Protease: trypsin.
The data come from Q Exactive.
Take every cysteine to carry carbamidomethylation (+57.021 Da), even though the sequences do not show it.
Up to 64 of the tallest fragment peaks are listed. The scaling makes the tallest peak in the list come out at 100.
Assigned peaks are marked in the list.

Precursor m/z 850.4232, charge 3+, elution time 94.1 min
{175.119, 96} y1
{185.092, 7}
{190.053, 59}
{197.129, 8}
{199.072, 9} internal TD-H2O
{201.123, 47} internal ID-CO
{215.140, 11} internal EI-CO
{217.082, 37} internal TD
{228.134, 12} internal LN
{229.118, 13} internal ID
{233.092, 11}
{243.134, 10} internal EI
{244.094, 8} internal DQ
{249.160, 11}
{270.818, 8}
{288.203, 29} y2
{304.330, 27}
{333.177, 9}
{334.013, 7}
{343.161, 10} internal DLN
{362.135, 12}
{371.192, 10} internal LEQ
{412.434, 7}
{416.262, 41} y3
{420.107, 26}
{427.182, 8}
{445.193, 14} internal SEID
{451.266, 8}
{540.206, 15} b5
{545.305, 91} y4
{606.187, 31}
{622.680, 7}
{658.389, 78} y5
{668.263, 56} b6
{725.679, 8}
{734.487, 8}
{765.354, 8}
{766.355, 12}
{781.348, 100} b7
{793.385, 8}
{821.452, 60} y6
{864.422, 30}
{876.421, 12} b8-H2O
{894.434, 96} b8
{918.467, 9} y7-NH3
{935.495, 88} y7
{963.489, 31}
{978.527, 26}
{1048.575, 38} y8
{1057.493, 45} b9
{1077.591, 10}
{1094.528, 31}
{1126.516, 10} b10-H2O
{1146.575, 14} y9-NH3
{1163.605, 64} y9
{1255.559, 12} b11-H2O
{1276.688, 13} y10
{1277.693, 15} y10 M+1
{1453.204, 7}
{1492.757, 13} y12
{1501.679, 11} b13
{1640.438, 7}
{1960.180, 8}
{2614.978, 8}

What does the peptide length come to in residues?
21 residues.

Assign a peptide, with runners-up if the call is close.
  ADHTDQILYSEIDLNYLEQIR 0.99

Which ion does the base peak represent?
Assignment for m/z 781.348: b7, i.e. the first 7 residues (ADHTDQI), charge 1+.

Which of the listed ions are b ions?
b5, b6, b7, b8, b9 and b13.